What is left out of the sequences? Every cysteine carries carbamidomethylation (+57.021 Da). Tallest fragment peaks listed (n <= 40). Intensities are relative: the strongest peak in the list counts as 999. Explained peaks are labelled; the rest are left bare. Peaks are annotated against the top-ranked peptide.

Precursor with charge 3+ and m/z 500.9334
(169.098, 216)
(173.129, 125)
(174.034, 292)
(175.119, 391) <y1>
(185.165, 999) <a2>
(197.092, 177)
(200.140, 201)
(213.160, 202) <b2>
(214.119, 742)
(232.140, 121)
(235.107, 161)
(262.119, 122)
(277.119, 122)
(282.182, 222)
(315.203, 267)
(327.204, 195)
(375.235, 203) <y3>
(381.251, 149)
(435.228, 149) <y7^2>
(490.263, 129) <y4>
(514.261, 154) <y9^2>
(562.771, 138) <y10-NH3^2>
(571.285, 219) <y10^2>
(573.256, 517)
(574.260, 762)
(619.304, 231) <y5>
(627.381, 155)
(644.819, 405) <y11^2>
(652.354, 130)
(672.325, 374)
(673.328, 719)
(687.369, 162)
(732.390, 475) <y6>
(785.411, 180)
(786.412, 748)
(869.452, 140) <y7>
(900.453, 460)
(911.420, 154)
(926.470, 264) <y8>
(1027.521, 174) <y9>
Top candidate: VLFNTGHLEDLSR
Probability: 0.99
Modifications: none; Theoretical neutral mass: 1499.7732 Da; Precursor error: +3.4 ppm; Cleavages seen: 10 of 12; Organism: Chlamydomonas reinhardtii; Order taken from the database: V1-L2, L11-S12

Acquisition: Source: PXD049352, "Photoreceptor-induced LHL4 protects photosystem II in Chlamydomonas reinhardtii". Source organism: Chlamydomonas reinhardtii. The digest was prepared with trypsin. These spectra were measured on Orbitrap Exploris 480.